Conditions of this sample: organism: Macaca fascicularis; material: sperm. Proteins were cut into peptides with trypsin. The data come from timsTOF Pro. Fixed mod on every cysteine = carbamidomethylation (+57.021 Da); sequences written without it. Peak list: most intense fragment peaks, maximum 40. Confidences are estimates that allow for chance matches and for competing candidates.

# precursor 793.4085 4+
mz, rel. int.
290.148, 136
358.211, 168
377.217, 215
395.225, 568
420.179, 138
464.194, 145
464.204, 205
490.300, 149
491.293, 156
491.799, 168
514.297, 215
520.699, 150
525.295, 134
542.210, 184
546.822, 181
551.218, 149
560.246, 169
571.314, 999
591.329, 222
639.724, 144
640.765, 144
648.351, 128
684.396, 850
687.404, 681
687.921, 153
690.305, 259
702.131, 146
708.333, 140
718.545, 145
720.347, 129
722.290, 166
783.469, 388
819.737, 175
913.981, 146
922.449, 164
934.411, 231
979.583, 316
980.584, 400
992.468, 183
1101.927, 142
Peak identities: {"int(PPSL)": 395.225, "y9++": 490.300, "y4+": 514.297, "y5+": 571.314, "y6+": 684.396, "y13++": 687.404, "b6+": 722.290, "y7+": 783.469, "y9+": 979.583}
Sequences that fit: {"ATEEYQSGQGTQVFVTAPPSLPVVIGPLER": 0.60}
Precursor neutral mass: 3169.605 Da